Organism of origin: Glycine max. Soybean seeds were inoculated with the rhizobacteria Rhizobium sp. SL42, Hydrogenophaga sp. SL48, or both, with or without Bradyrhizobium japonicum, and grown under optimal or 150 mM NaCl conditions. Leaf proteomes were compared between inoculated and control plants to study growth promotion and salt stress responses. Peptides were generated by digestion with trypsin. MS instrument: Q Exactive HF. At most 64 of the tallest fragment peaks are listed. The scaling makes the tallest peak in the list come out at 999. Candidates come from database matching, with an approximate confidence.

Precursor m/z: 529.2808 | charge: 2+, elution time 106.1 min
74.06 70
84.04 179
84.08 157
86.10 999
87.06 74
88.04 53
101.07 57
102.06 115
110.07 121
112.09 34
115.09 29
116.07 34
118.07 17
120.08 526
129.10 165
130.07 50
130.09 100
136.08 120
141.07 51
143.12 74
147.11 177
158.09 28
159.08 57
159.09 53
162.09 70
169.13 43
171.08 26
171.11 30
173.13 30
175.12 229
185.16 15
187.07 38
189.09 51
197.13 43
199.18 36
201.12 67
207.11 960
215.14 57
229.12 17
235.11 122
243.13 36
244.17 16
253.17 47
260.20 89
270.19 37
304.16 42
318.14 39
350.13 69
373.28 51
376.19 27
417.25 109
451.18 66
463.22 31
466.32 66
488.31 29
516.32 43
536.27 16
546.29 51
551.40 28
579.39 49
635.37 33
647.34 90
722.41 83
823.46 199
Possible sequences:
- SFTSFDLLK - secure
Formula: C50H76N10O15; Precursor mass error: -2.0 ppm; Explained intensity: 65%; Bond coverage: 7 of 8; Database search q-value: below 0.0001; Taxon: Glycine max; Precursor neutral mass: 1056.547 Da; Residues whose order the peaks leave open: S1-F2
Assigned peaks:
imm. T 74.06
imm. K-NH3 84.08
imm. L/I 86.10
imm. D 88.04
imm. F 120.08
y1-H2O 129.10
y1-NH3 130.09
y1 147.11
int. TS-H2O 171.08
int. TS 189.09
int. DL-CO 201.12
a2 207.11
int. DL 229.12
b2 235.11
y2 260.20
b3-H2O 318.14
int. SFD 350.13
y3 373.28
int. FDL 376.19
int. TSFD 451.18
int. SFDL 463.22
y4 488.31
y5 635.37
y6 722.41
y7 823.46